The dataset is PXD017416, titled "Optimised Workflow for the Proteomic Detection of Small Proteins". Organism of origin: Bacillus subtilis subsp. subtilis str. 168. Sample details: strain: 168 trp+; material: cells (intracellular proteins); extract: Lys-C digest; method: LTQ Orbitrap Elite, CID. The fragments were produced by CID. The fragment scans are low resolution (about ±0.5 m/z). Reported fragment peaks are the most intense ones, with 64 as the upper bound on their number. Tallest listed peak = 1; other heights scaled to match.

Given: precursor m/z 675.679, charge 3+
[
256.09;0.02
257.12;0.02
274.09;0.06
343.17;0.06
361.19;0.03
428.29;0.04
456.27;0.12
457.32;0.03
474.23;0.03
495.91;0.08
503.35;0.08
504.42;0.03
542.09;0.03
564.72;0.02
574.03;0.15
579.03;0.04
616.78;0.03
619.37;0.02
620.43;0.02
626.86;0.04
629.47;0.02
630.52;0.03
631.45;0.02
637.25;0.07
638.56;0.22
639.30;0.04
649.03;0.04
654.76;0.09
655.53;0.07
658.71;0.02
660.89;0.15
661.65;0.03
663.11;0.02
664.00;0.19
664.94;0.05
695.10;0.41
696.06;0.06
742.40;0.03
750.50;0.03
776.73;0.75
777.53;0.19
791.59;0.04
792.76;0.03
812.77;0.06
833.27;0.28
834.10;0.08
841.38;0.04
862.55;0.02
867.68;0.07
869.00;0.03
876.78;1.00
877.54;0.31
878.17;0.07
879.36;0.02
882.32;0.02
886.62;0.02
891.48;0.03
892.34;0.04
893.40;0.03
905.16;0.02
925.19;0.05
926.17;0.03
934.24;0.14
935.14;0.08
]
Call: [Carbamidomethyl]-TDSLYIEGVSERDVRTK
Confidence: 0.75
Could also be: TD[Carbamidomethyl]SLYIEGVSERDVRTK (confidence 0.10); other (confidence 0.15)
Localization is not certain.
Precursor neutral mass: 2024.015 Da
Annotation under the best match:
- 876.78: y15++
- 776.73: y13++
- 695.10: y12++
- 833.27: y14++
- 638.56: y11++
- 574.03: y10++
- 934.24: y16++
- 456.27: b4-H2O
- 503.35: y4
- 495.91: y8++
- 637.25: b5
- 274.09: b2
- 504.42: y4 M+1
- 750.50: b6
- 361.19: b3
- 474.23: b4
- 457.32: b4-H2O M+1
- 256.09: b2-H2O